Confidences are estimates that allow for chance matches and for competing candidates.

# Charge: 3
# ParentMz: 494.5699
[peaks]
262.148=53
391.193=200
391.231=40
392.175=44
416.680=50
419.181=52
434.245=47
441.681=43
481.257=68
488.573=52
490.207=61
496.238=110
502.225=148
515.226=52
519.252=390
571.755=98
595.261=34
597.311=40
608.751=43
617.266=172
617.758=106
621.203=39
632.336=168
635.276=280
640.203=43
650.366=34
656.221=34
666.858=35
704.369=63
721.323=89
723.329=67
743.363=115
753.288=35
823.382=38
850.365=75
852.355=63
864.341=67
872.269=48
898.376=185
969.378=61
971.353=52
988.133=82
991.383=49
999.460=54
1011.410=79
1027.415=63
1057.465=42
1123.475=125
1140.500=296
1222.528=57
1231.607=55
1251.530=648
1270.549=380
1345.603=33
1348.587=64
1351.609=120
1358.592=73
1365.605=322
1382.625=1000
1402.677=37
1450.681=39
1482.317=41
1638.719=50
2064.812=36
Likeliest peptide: VLELEDELQESR, carrying a sodium ion in place of a proton (+21.982 Da) at an undetermined site
Certainty: 90%
From protein: Golgin subfamily A member 3 (GOLGA3, Q08378); Location: 1083-1094
What each peak is: 262.148: y(2)+ +SR, 391.193: y(3)+ +E, 519.252: y(4)+ +Q, 632.336: y(5)+ +L, 898.376: y(7)+ +D[+21.9819]E, 1027.415: y(8)+ +E, 1140.500: y(9)+ +L, 635.276: y(10)++ +E, 1382.625: y(11)+ +L, 721.323: b(6)+, 850.365: b(7)+ +E, 502.225: y(4)-NH3+, 743.363: y(6)-H2O+, 1123.475: y(9)-NH3+, 1251.530: y(10)-H2O+, 1365.605: y(11)-NH3+, 488.573: prec-H2O+++

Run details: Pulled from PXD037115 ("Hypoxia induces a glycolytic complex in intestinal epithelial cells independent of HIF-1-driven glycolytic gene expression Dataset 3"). The sample originates from Homo sapiens. The sample: strain: Caco-2; material: cells. The proteins were cleaved with trypsin. What were the spectra measured on? Q Exactive. The software merged each recognised isotope cluster into one peak at charge 1.